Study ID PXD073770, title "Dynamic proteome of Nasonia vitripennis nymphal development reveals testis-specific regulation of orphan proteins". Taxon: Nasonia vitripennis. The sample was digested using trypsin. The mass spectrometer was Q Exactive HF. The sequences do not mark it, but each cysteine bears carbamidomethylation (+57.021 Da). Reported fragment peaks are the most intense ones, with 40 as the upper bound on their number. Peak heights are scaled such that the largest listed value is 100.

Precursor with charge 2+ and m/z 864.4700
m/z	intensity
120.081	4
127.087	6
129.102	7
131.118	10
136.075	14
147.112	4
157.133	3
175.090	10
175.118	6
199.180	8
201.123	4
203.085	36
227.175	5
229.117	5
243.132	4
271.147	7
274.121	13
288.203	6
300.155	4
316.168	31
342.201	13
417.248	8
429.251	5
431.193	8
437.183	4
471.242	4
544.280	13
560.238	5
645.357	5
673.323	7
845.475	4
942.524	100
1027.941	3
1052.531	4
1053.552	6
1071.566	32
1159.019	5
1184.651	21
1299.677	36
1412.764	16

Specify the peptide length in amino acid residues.
15 residues in total.

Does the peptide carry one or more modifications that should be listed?
No, none to report.

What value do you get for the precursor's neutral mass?
Take the m/z, subtract 1.00728, multiply what remains by 2, and you get 1726.925 Da.

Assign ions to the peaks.
175.118 (y1 +R), 288.203 (y2 +I), 417.248 (y3 +E), 645.357 (y5 +ID), 845.475 (y7 +TV), 942.524 (y8 +P), 1071.566 (y9 +E), 1184.651 (y10 +L), 1299.677 (y11 +D), 1412.764 (y12 +I), 203.085 (b2 +AM), 316.168 (b3 +I), 429.251 (b4 +I), 544.280 (b5 +D), 1053.552 (y9-H2O), 175.090 (a2), 199.180 (internal-II-CO), 201.123 (internal-TV), 227.175 (internal-II), 229.117 (internal-ID), 243.132 (internal-LE), 342.201 (internal-IID), 471.242 (internal-IDLE)

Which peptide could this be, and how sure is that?
AMIIDLEPTVIDEIR
Conf.: 0.99
Other possibilities: none

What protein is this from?
Tubulin alpha chain (A0A7M7QFQ4), residues 64 to 78 (shared; other genes: 1).

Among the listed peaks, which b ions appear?
b2, b3, b4 and b5.

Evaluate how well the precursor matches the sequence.
Since the calculated m/z is 864.4660, the error works out to +4.6 ppm.